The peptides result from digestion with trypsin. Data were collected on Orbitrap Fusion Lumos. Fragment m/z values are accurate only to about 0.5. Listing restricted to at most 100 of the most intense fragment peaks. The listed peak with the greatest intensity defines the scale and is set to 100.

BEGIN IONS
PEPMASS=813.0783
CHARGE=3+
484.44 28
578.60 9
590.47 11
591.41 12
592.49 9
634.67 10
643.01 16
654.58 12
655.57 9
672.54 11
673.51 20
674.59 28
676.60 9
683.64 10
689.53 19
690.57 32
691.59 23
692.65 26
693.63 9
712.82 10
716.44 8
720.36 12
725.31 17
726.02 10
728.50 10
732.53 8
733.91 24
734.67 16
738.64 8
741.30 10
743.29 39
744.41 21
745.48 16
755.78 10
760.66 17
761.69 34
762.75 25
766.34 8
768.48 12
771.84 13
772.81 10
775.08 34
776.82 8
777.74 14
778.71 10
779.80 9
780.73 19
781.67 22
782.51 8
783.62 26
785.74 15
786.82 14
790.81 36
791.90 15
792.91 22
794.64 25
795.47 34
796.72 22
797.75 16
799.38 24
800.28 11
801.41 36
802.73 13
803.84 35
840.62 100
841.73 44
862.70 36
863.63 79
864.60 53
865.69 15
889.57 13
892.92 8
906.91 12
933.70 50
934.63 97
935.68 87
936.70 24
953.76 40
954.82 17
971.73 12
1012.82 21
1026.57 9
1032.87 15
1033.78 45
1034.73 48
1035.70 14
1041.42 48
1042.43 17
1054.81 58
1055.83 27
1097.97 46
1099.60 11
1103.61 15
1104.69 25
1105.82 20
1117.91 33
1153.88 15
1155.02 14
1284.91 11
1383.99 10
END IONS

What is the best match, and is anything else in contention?
1. DKLGPDESEQGQVTIGETIVHGK | 99%

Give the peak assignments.
y6 at 654.58, y7 at 783.62, y8 at 840.62, y9 at 953.76, y10 at 1054.81, y11 at 1153.88, y17(2+) at 906.91, y19(2+) at 1012.82, y20(2+) at 1041.42, y21(2+) at 1097.97, y22(3+) at 775.08, b9 at 971.73, b10 at 1099.60, b12(2+) at 643.01, b13(2+) at 692.65, b14(2+) at 743.29, b17(2+) at 892.92, b21(2+) at 1117.91, y8 isotope at 841.73, y9 isotope at 954.82, y10 isotope at 1055.83, y11 isotope at 1155.02